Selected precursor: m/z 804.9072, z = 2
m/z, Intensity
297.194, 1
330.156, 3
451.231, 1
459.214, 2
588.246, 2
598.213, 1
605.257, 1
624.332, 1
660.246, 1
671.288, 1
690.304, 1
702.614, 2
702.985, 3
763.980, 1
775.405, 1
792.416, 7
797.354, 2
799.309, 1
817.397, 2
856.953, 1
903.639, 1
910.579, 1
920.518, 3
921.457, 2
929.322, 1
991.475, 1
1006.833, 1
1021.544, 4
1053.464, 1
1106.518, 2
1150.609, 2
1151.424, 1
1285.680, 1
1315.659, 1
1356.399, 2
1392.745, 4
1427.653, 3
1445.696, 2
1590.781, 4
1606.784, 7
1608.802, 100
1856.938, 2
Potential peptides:
1. SEIEETKPAKTVNY, probability 0.90
Formula: C70H113N17O26
Bond coverage: 6 of 13
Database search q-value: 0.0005
Organism: Mus musculus
Measured neutral mass: 1607.800 Da
Residues the ladder does not order: S1-E2, I3-E4, P8-A9, K10-Y14
Peak identities: b4 = 459.214, b5 = 588.246, y5 = 624.332, b6-H2O = 671.288, y7-NH3 = 775.405, y7 = 792.416, b7 = 817.397, y8 = 920.518, y10 = 1150.609, y12 = 1392.745, parent = 1608.802

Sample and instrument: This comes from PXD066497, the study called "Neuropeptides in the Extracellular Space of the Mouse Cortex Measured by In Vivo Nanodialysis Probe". The sample derives from Mus musculus. Keep in mind that nobody digested this sample with a protease before measuring it. Data acquired on timsTOF Pro.